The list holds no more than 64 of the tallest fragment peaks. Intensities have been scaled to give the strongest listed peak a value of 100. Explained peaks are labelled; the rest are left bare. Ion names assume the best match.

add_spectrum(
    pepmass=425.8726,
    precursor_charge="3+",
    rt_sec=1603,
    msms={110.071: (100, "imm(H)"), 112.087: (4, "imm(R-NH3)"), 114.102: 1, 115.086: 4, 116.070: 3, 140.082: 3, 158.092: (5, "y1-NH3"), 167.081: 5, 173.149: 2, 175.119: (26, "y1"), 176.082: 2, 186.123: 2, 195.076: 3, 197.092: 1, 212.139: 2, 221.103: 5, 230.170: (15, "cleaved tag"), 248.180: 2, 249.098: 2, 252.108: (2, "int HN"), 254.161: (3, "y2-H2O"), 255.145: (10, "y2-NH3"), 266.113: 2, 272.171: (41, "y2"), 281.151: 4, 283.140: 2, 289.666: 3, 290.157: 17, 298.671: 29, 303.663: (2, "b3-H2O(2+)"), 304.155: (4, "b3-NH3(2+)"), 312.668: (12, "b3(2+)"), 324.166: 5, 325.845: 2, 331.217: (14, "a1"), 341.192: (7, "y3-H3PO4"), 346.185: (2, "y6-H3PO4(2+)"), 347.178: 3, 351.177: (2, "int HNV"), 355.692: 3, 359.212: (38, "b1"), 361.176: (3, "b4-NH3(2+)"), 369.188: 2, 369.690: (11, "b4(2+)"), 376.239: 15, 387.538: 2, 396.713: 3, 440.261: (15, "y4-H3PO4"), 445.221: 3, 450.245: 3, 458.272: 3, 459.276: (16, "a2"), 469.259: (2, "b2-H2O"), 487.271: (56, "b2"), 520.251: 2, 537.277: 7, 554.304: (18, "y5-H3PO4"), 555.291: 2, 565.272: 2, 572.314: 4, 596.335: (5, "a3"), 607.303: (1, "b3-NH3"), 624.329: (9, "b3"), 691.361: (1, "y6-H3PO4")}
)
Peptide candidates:
  [+229.1629]-EQHNVS[+79.9663]PR: 99%
PTMs: a TMT 6/10/11-plex tag on the N-terminus and phosphorylation on S6 | Chemical formula: C47[13C]4H84N16[15N]O19P | Monoisotopic mass: 1274.5972 Da | Precursor error: -0.9 ppm | Cleavages seen: 6 of 7 | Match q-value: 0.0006 | Measured neutral mass: 1274.596 Da

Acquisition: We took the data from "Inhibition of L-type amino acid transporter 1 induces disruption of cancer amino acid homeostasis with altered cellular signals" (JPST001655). The sample originates from Homo sapiens. Recorded for this sample: material: biliary tract cancer cells; strain: KKU-100; time: 15 min; extract: Fe(III)-IMAC phosphopeptide enrichment. Digestion of the proteins employed trypsin. For these measurements the instrument was Q Exactive.